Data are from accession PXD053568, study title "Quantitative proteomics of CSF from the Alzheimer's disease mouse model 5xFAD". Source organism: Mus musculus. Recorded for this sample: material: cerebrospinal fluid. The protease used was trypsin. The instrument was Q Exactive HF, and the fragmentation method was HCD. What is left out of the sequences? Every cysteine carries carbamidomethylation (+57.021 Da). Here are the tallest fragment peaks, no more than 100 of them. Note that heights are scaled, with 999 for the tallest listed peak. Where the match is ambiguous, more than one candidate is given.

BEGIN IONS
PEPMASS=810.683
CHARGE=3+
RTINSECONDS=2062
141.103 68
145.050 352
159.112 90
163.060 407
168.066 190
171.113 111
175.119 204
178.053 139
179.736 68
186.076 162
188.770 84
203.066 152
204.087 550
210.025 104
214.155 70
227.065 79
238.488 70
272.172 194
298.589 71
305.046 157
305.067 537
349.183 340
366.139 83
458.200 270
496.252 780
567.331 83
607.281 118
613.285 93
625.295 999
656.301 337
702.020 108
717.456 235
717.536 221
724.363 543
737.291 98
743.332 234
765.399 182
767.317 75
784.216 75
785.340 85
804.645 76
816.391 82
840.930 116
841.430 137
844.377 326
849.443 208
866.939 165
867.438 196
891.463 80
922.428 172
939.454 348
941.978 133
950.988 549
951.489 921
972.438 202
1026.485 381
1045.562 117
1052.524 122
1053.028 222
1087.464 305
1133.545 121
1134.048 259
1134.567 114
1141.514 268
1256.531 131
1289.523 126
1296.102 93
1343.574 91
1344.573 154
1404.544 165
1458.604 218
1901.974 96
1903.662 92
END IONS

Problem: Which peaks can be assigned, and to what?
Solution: 175.12 -> y1; 349.18 -> y3; 496.25 -> y4; 625.30 -> y5; 724.36 -> y6; 939.45 -> y8; 1026.49 -> y9; 1141.51 -> y10; 1256.53 -> y11; 1343.57 -> y12; 1458.60 -> y13; 458.20 -> b4; 656.30 -> b6; 743.33 -> b7; 844.38 -> b8; 972.44 -> b9; 1087.46 -> b10; 1289.52 -> b12; 1404.54 -> b13; 607.28 -> y5-H2O; 922.43 -> y8-NH3; 737.29 -> b14-H2O 2+; 203.07 -> int(DS)

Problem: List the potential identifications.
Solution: GDREPTSTQDSDDSQSVEFSSR (0.99)

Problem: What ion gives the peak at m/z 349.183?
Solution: The signal at m/z 349.183 corresponds to y3, namely the last 3 residues (SSR), charge 1+.